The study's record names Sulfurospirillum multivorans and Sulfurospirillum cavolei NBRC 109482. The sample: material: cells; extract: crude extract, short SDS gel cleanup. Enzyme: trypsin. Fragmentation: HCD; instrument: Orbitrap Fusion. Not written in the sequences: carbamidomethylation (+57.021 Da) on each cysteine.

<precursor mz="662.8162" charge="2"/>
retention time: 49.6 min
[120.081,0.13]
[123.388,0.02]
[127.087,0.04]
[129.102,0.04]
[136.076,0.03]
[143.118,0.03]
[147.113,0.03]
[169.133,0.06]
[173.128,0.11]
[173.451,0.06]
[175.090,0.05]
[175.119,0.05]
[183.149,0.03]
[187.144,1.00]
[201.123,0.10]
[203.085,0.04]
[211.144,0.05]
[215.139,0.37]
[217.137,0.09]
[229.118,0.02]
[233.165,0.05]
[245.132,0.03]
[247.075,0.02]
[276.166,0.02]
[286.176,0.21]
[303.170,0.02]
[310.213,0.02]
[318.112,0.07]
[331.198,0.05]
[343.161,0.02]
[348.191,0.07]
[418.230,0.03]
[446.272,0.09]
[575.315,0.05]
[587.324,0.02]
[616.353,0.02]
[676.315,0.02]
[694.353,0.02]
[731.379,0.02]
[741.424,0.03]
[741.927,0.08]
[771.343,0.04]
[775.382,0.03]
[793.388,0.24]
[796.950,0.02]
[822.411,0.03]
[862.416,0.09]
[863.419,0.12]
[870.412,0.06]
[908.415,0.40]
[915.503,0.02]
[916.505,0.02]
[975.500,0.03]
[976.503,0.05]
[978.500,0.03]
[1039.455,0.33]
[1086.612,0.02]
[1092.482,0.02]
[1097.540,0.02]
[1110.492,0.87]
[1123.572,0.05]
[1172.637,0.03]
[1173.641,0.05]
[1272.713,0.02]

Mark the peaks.
a2 = 187.144, y10 = 1110.492, y8 = 908.415, b2 = 215.139, y9 = 1039.455, y7 = 793.388, b3 = 286.176, y4 = 446.272, int AMD = 318.112, int AM-CO = 175.090, y1 = 175.119, y5 = 575.315, int AM = 203.085, y7-H2O = 775.382, y2 = 276.166, int MD = 247.075, y10-H2O = 1092.482

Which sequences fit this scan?
TIAMDMSEGLTR
Chance of being right: 99%
Likely co-fragmented peptide: IMEQPLVSGIALDKNQAR (3+), giving b2 = 245.132, y5 = 616.353, y6 = 731.379, y8 = 915.503, y11 = 1172.637